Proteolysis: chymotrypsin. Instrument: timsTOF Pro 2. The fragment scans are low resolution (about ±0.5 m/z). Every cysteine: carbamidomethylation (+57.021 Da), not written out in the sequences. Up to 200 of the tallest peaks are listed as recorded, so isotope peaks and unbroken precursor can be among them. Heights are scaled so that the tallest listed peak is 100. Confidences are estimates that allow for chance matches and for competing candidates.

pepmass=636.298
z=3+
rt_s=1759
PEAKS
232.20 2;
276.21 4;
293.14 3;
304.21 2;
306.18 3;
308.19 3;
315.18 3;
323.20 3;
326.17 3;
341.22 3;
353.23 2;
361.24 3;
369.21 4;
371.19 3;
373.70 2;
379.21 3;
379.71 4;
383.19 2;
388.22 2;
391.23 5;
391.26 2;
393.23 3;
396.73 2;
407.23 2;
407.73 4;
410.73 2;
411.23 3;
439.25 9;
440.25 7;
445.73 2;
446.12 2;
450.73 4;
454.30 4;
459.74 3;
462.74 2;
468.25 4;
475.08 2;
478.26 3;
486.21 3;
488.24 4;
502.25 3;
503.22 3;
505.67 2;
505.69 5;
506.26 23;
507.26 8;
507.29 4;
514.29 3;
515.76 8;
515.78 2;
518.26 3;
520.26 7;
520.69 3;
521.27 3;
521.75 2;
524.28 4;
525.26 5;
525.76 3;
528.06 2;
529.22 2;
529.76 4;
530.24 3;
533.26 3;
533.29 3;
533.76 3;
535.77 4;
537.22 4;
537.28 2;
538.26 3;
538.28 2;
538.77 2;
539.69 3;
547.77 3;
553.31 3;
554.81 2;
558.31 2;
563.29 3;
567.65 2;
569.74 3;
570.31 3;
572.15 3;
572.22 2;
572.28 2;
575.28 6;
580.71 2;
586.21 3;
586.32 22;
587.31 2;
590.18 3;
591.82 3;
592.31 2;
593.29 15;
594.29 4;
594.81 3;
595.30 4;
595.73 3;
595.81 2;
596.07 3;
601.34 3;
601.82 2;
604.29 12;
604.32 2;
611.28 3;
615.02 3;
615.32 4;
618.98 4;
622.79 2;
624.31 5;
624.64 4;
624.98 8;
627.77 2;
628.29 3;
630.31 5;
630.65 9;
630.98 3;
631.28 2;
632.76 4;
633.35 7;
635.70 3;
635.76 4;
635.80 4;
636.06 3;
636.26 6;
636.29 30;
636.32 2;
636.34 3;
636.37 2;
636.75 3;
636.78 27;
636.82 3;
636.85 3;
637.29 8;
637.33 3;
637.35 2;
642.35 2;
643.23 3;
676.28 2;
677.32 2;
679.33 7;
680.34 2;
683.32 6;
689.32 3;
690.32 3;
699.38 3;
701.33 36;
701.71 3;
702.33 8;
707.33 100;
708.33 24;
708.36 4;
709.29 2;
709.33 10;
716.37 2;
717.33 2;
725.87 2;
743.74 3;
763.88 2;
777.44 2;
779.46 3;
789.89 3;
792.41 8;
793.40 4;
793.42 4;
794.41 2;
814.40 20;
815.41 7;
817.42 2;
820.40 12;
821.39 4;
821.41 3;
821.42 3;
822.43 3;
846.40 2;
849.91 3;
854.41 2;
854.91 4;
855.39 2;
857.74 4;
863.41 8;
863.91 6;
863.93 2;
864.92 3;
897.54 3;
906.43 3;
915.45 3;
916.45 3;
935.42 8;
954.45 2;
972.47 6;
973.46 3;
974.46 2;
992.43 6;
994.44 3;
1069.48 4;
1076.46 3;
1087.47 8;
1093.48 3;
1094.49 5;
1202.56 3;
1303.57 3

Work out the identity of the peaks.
{"707.33": "b6", "701.33": "y5", "708.33": "b6 isotope", "506.26": "b4", "586.32": "y4", "814.40": "y6", "593.29": "b5", "820.40": "b7", "604.29": "b11^2", "439.25": "y3", "630.65": "precursor-H2O^3", "507.26": "b4 isotope", "1087.47": "y9", "935.42": "b8", "815.41": "y6 isotope", "992.43": "b9", "972.47": "y8", "391.23": "b3", "594.29": "b5 isotope", "821.39": "b7 isotope", "1093.48": "b10", "973.46": "y8 isotope", "915.45": "y7", "587.31": "y4 isotope"}

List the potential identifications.
RSFDSNLDGTLDFKEY (prob. 0.99)